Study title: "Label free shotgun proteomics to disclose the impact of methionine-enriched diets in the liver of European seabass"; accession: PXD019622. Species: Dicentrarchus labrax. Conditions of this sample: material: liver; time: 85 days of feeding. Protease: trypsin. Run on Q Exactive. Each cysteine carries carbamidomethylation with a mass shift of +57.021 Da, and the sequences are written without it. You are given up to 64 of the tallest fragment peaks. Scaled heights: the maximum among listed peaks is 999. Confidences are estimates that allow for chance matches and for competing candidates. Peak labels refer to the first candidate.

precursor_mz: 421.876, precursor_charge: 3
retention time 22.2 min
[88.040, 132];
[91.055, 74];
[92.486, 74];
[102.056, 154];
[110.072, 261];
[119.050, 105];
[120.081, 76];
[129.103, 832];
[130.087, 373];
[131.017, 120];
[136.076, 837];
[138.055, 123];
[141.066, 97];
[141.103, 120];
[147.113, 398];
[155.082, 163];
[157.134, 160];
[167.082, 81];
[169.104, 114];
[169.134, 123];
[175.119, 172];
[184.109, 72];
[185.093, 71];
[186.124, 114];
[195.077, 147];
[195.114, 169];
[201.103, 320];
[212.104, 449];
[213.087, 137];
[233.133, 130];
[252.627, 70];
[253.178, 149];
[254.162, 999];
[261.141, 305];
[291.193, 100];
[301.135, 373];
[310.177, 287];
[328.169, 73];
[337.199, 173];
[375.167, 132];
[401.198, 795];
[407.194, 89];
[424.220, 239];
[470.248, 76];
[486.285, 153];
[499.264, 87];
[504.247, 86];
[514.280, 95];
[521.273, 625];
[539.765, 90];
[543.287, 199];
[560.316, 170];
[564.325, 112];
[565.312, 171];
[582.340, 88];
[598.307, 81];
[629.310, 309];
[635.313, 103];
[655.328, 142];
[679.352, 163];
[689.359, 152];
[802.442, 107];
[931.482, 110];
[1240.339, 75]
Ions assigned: y1+ +K at 147.113 | y2+ +Y at 310.177 | y3+ +N at 424.220 | y4+ +P at 521.273 | y4++ at 261.141 | y5+ +N at 635.313 | b2+ +RP at 254.162 | b3+ +M(ox) at 401.198 | b3++ at 201.103 | b4+ +I at 514.280 | b5+ +D at 629.310 | y1-H2O+ at 129.103 | y1-NH3+ at 130.087 | y3-NH3+ at 407.194 | y4-NH3+ at 504.247 | y4-NH3++ at 252.627 | b3-CH4SO+ at 337.199 | b5-CH4SO+ at 565.312 | b6-CH4SO+ at 679.352 | a4+ at 486.285 | NP-CO internal at 184.109 | NP internal at 212.104 | PNY internal at 375.167 | imm D at 88.040 | imm Y at 136.076
Possible sequences: {"RPM(ox)IDNPNYK": "99%"}
Elemental formula: C54H86N16O17S; Monoisotopic mass: 1262.6078 Da; Cleavages seen: 8 of 9; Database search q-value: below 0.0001; Measured neutral mass: 1262.606 Da